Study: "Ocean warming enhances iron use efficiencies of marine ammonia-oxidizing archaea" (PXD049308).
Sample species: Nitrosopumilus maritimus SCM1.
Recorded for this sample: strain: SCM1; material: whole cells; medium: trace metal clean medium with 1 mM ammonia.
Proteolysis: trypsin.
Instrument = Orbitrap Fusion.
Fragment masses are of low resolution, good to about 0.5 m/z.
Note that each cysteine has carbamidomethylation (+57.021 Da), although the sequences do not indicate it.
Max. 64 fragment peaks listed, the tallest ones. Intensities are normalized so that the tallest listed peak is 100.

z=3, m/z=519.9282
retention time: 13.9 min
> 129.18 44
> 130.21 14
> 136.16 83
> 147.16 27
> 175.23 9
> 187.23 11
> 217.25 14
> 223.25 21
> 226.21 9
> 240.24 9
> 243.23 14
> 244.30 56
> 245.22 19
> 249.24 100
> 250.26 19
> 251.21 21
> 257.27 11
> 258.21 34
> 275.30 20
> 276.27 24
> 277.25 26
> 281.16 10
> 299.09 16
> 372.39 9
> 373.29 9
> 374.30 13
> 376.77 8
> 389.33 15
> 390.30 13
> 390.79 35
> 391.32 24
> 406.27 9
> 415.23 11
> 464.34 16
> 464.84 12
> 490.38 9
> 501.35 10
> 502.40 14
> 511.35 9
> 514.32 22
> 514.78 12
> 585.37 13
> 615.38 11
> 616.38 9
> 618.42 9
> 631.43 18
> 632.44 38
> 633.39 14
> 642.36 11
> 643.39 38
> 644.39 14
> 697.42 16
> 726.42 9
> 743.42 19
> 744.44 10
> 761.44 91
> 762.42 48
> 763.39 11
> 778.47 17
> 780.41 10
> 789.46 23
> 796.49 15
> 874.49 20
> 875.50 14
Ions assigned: y1 147.16; y2 275.30; y3 389.33; y5 631.43; y6 778.47; b3 415.23; b4 514.32; b5 643.39; b6 780.41; b6++ 390.79; b7++ 464.34; b9++ 585.37; b10++ 642.36; y2-H2O 257.27; a2 258.21; a5 615.38; a1 or y1-H2O 129.18; b5 M+1 644.39
Top candidate: REEVEHFIENQK
Reliability: high
Other possibilities: nothing close
Modified residues: none; Chemical formula: C67H104N20O23; Calculated mass: 1556.7583 Da; Precursor error: +2.9 ppm; Explained intensity: 28%; Bonds covered: 8 of 11; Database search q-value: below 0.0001; Organism: Nitrosopumilus maritimus; Observed mass: 1556.763 Da